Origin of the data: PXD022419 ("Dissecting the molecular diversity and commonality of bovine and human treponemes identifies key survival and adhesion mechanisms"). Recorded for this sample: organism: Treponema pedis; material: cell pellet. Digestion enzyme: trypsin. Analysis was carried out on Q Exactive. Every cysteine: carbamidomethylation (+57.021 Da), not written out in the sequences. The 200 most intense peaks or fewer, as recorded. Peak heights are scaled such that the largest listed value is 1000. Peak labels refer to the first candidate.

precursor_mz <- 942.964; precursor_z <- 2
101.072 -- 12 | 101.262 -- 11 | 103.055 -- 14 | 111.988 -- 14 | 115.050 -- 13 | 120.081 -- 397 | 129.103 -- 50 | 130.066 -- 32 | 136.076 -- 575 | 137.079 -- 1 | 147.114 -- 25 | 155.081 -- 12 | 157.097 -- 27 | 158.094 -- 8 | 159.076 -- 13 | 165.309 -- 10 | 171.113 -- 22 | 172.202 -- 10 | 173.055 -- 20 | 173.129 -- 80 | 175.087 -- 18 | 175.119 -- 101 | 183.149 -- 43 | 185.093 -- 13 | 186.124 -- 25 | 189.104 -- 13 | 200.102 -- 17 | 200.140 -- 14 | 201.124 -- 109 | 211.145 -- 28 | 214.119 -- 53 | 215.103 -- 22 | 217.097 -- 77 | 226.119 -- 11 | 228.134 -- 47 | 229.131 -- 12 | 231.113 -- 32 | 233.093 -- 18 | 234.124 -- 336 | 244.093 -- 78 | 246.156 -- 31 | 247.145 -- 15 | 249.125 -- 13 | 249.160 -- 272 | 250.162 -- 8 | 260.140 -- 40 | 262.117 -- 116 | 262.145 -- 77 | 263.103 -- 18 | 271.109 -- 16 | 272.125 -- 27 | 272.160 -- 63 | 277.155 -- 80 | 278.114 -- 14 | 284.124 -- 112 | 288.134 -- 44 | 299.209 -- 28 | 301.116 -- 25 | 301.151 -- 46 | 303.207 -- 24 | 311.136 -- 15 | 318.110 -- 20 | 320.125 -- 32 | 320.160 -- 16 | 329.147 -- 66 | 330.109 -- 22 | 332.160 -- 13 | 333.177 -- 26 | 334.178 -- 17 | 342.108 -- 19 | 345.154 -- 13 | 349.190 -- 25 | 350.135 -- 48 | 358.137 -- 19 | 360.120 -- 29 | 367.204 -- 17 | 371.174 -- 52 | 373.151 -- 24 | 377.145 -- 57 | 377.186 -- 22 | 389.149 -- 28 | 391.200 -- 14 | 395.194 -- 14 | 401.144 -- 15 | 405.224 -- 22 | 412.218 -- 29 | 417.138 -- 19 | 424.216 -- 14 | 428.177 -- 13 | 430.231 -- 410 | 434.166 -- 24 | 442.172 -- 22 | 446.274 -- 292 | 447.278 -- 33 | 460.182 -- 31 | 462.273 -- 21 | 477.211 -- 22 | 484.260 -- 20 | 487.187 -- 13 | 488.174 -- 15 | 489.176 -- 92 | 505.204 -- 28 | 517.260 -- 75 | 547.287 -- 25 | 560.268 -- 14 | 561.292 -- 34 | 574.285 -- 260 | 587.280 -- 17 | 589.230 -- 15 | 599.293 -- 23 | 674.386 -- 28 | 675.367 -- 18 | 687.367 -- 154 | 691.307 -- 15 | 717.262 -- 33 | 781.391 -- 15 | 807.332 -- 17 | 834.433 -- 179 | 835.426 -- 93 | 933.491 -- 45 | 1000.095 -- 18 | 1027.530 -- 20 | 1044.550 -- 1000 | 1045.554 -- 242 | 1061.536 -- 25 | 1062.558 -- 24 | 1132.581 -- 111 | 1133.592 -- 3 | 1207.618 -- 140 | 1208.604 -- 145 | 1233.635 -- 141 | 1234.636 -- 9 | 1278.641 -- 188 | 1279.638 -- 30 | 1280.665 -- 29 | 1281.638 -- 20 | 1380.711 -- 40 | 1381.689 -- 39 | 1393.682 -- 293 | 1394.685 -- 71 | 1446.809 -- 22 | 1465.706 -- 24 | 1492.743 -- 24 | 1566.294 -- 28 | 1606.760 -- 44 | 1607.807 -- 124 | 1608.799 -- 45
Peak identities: y1 at 147.114, y3 at 333.177, y4 at 430.231, y5 at 517.260, y6 at 574.285, y7 at 687.367, y8 at 834.433, y9 at 933.491, y11 at 1132.581, y12 at 1233.635, y13 at 1380.711, b2 at 262.117, b3 at 377.145, b4 at 434.166, b5 at 505.204, y1-H2O at 129.103, y4-H2O at 412.218, y10-NH3 at 1044.550, b3-NH3 at 360.120, b4-NH3 at 417.138, b5-H2O at 487.187, b5-NH3 at 488.174, b8-NH3 at 807.332, b16-NH3 at 1606.760, a2 at 234.124, a5 at 477.211, internal SP-CO at 157.097, internal LG at 171.113, internal DG at 173.055, internal SP at 185.093, internal AQ at 200.102, internal QV-CO at 200.140, internal QV at 228.134, internal FT-H2O at 231.113, internal DGA at 244.093, internal VF at 247.145, internal FT at 249.125, internal FD at 263.103, internal PAD at 284.124, internal TAQ at 301.151, internal FDG at 320.125, internal AFT at 320.160, internal AFTA at 391.200, imm. Q at 101.072, imm. F at 120.081, y10-NH3 iso1 at 1045.554, y11 iso1 at 1133.592, y12 iso1 at 1234.636
Candidate: NFDGAFTAQVFLGSPADK
Est. probability: 99%
Lower-ranked matches: nothing close
Mods: none
Chemical formula: C86H125N21O27
Monoisotopic mass: 1883.9054 Da
Backbone bonds with an ion: 14 of 17
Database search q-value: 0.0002